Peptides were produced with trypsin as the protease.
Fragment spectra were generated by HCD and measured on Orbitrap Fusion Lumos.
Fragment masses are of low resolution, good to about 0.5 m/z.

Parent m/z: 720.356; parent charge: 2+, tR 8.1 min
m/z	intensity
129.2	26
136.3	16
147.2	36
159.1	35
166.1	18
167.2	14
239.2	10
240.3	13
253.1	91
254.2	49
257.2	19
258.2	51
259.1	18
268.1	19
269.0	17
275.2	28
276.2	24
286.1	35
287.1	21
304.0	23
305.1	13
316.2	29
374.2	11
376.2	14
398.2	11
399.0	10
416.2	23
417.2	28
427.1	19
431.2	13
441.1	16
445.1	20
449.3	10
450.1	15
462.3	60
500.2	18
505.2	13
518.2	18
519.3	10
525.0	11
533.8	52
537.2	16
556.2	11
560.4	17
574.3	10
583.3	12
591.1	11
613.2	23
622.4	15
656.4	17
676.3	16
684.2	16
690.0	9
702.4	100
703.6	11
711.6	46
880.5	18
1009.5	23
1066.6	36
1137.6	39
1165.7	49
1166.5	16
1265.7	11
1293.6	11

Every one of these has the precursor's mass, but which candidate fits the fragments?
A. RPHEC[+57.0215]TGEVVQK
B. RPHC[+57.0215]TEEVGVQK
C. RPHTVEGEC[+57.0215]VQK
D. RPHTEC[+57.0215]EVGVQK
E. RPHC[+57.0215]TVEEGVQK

Option E: RPHC[+57.0215]TVEEGVQK. Matched b and y ions per candidate: 10 for A, 14 for B, 11 for C, 13 for D and 18 for E.

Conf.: near certain
Fragment ions:
a(1)+ or y(1)-H2O+ 129.2
y(1)+ 147.2
y(2)-H2O+ 257.2
y(2)-NH3+ 258.2
y(2)+ 275.2
b(3)-NH3+ or y(3)+ 374.2
b(6)++ 376.2
y(4)+ 431.2
b(9)++ 533.8
y(5)+ 560.4
b(10)++ 583.3
p-H2O++ 711.6
b(7)+ 880.5
b(8)+ 1009.5
b(9)+ 1066.6
b(10)+ 1165.7
b(10)+ iso1 1166.5
b(11)+ 1293.6